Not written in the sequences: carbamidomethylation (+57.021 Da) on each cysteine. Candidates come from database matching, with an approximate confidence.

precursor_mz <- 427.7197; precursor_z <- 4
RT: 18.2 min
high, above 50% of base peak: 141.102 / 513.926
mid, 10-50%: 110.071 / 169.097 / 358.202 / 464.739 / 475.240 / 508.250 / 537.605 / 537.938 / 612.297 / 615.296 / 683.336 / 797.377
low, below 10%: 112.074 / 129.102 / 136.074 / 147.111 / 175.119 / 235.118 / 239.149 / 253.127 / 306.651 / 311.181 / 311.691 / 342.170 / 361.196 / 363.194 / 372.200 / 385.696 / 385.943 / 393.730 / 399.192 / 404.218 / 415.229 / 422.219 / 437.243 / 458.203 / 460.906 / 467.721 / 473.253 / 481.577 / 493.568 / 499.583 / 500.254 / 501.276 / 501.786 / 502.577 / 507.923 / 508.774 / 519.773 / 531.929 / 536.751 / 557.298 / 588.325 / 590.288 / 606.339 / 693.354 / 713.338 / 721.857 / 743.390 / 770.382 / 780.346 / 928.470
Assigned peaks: y1 (175.119); y2 (361.196); y3 (475.240); y4 (612.297); y4^2 (306.651); y5 (683.336); y5^2 (342.170); y6 (797.377); y6^2 (399.192); y7^2 (467.721); y10^2 (615.296); y11^2 (693.354); y12^2 (721.857); y12^3 (481.577); y13^2 (770.382); y13^3 (513.926); y13^4 (385.696); y14^3 (537.605); b2 (169.097); y6-NH3 (780.346); y12-NH3^2 (713.338); a2 (141.102); internal PGR (311.181); imm H (110.071); y13^4 13C (385.943); y14^3 13C (537.938)
Top candidate: PAPGRPPTHNAHNWR 99%
Modifications: none
Formula: C75H110N28O19
Theoretical neutral mass: 1706.8502 Da
Matched intensity: 70%
Cleavages seen: 12 of 14
From protein: Soluble calcium-activated nucleotidase 1 (CANT1, Q8WVQ1)
Protein positions: 64-78

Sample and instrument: Source species: Homo sapiens. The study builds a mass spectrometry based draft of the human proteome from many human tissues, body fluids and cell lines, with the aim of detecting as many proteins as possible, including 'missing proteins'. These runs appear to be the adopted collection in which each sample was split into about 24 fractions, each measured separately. The sample was digested using trypsin. Fragmentation type: HCD.